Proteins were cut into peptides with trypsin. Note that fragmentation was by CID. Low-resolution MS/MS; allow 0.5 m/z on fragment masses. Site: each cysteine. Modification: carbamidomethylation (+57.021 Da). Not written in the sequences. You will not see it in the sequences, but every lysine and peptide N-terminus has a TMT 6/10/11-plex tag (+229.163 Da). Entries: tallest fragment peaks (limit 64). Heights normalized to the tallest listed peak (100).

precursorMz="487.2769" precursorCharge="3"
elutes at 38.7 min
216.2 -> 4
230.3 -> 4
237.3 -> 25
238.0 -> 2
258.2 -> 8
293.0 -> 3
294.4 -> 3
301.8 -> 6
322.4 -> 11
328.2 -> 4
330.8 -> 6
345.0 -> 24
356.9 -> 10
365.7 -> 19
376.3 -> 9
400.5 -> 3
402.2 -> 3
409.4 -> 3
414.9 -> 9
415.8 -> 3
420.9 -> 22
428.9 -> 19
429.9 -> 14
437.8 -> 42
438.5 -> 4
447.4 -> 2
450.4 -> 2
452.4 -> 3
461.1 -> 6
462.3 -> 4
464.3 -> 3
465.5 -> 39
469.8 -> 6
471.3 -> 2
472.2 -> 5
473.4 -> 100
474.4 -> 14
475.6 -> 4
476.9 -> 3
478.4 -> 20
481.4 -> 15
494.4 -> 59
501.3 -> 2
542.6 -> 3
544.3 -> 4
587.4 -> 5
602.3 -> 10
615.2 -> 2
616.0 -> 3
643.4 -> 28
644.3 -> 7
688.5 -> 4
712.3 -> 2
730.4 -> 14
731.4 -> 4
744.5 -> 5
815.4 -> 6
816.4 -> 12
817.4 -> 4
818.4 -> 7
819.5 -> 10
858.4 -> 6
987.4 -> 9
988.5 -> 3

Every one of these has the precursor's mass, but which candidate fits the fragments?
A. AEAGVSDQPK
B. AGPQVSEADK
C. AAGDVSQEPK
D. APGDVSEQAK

Result: C, AAGDVSQEPK. The number of matched b and y ions is 8 for A, 1 for B, 14 for C and 2 for D.

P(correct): 99%
What each peak is: {"237.3": "y2++", "322.4": "b5++", "365.7": "b6++ or y4++", "376.3": "y1", "409.4": "y5++", "420.9": "b7-H2O++", "473.4": "y2", "474.4": "y2 isotope", "481.4": "precursor-H2O+++", "494.4": "b8++", "544.3": "b4", "602.3": "y3", "643.4": "b5", "644.3": "b5 isotope", "730.4": "y4 or b6", "858.4": "b7", "987.4": "b8", "988.5": "b8 isotope"}